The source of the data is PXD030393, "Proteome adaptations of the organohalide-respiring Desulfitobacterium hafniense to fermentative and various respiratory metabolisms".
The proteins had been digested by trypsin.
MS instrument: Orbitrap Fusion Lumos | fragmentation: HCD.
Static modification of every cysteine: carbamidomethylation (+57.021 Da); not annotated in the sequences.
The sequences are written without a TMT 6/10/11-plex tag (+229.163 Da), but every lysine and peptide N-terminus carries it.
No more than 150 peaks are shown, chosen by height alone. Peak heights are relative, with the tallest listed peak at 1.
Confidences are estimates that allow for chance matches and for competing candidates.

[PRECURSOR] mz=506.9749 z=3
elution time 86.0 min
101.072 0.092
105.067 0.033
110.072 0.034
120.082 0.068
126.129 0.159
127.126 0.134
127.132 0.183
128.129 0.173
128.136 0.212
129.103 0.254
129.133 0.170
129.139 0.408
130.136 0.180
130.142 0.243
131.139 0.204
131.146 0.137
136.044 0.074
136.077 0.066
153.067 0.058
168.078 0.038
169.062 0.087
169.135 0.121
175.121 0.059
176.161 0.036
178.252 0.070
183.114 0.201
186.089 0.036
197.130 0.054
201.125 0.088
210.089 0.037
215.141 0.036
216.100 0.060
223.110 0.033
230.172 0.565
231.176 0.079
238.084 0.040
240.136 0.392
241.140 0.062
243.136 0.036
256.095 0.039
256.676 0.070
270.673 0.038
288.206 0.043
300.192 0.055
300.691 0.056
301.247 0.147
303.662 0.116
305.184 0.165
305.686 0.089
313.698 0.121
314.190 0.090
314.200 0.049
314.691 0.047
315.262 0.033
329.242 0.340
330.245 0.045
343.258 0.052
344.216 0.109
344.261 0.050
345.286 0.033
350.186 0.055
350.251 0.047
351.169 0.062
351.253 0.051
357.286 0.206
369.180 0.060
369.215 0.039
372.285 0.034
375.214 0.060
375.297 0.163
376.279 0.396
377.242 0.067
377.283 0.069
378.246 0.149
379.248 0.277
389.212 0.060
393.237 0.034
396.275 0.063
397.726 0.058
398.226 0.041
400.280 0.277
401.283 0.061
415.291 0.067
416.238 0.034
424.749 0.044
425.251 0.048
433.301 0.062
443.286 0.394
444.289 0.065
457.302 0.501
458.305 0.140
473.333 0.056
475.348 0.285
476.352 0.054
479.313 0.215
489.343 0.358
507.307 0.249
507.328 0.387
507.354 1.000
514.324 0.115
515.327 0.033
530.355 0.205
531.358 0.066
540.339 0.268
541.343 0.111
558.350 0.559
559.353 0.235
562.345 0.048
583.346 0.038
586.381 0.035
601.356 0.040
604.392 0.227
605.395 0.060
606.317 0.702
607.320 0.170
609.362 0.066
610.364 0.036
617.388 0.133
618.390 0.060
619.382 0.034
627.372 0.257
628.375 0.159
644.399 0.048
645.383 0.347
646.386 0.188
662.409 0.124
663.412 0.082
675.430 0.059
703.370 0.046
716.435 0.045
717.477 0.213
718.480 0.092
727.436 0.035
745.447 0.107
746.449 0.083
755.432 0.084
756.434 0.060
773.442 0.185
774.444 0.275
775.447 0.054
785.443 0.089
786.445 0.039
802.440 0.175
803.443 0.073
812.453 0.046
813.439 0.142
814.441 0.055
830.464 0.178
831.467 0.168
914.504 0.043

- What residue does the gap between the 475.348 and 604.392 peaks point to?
  The match is glutamate (E): gap 129.044, residue mass 129.043.

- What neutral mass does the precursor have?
  The calculation (m/z − 1.00728) × 3 returns 1517.903 Da.

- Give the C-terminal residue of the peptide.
  The residue is lysine (K).

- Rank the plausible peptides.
  NVM(+31.99)PVLEVK
Confidence: 0.90

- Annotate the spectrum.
  126.129 = tag reporter, 127.126 = tag reporter, 127.132 = tag reporter, 128.129 = tag reporter, 128.136 = tag reporter, 129.133 = tag reporter, 129.139 = tag reporter, 130.136 = tag reporter, 130.142 = tag reporter, 131.139 = tag reporter, 131.146 = tag reporter, 230.172 = cleaved tag, 231.176 = cleaved tag isotope, 344.216 = b1, 376.279 = y1, 377.283 = y1 isotope, 415.291 = a2, 443.286 = b2, 444.289 = b2 isotope, 457.302 = y6(2+), 475.348 = y2, 476.352 = y2 isotope, 586.381 = y3-H2O, 604.392 = y3, 605.395 = y3 isotope, 606.317 = b3, 607.320 = b3 isotope, 703.370 = b4, 717.477 = y4, 718.480 = y4 isotope, 774.444 = a5, 775.447 = a5 isotope, 802.440 = b5, 803.443 = b5 isotope

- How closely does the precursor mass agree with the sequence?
  The error is +8.9 ppm, given a calculated m/z of 506.9704.

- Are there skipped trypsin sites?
  The peptide contains none.

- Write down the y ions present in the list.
  y1, y2, y3, y4 and y6.